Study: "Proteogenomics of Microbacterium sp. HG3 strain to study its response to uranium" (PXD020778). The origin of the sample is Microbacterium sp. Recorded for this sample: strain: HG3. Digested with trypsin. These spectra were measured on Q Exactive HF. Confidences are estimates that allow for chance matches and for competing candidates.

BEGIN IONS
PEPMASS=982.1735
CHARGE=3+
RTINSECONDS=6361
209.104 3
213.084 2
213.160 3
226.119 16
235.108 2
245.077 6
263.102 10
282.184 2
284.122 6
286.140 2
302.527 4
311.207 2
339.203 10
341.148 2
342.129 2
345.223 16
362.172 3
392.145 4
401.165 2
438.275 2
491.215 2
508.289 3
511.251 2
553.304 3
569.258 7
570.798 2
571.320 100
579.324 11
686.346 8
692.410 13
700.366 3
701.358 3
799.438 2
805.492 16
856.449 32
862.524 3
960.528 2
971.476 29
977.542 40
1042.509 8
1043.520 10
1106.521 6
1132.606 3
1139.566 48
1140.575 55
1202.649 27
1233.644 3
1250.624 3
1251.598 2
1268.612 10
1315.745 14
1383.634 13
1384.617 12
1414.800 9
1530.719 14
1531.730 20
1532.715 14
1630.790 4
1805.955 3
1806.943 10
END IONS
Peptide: LSVAHALLGDPGALVFDEPAN[Deamidated]GLDPEGIR
Assignment confidence: 0.99
Modified residues: deamidation on N21
Chemical formula: C131H206N34O43
Neutral mass: 2943.499 Da
Marked peaks:
y5 571.320
y11 isotope 1140.575
y11 1139.566
b10 977.542
y8 856.449
y9 971.476
b13 1202.649
y14 isotope 1531.730
y3 345.223
b8 805.492
internal PGA 226.119
y14 1530.719
b14 1315.745
b7 692.410
y13 1383.634
b6 579.324
y10 isotope 1043.520
internal PGAL 339.203
internal FD 263.102
y12 1268.612
b15 1414.800
y10 1042.509
y6 686.346
internal PAN[Deamidated]GLD 569.258
internal DE 245.077
internal PAN[Deamidated] 284.122
internal FDE 392.145
internal LV 213.160
internal VFD 362.172
b5 508.289
b18 1805.955
b9 862.524
internal AH 209.104
y5-H2O 553.304
y12-NH3 1251.598
internal N[Deamidated]GLD 401.165
internal DEP 342.129
internal VFDE 491.215
internal FD-CO 235.108
internal LGD 286.140
b3-H2O 282.184
internal DPGA 341.148
y7 799.438